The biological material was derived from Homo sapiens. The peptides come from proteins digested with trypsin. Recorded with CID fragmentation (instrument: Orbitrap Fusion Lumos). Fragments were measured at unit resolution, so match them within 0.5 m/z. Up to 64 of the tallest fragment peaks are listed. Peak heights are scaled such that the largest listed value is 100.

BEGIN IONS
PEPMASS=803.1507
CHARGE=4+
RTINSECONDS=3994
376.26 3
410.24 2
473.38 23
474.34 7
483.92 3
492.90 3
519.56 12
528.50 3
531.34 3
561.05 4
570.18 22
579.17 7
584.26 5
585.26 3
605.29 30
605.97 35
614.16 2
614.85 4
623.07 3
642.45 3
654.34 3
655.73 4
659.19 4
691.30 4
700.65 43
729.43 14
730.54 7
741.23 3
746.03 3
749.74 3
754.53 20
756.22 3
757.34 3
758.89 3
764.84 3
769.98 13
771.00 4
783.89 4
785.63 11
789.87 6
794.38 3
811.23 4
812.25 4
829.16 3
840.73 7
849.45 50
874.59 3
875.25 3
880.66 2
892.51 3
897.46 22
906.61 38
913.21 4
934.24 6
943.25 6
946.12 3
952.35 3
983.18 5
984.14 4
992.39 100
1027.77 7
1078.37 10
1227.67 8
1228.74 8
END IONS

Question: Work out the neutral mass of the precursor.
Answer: 3208.574 Da, which is the difference m/z − 1.00728 multiplied by 4.

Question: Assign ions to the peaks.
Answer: 376.26 y1 | 473.38 y2 | 654.34 y3 | 741.23 y4 | 700.65 y10++ | 785.63 y12++ | 992.39 y16++ | 1078.37 y18++ | 531.34 b3 | 729.43 b5 | 897.46 b7 | 1227.67 b11 | 849.45 y13++ or b16++ | 474.34 y2 isotope | 730.54 b5 isotope | 1228.74 b11 isotope

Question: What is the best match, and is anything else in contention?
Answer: [TMT6plex]-TLSPTPASATAPTSQGIPTSDEEST[Phospho]PK[TMT6plex]
Confidence: 0.85
Competing matches: [TMT6plex]-TLSPTPASATAPTSQGIPTSDEES[Phospho]TPK[TMT6plex] (0.10)
The site of the modification is ambiguous.

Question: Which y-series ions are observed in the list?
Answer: y1, y2, y3, y4, y10, y12, y16 and y18.

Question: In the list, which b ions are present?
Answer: b3, b5, b7 and b11.

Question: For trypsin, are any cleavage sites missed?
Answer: None were missed.

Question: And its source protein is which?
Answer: Inner centromere protein (INCENP, Q9NQS7), residues 195 to 221.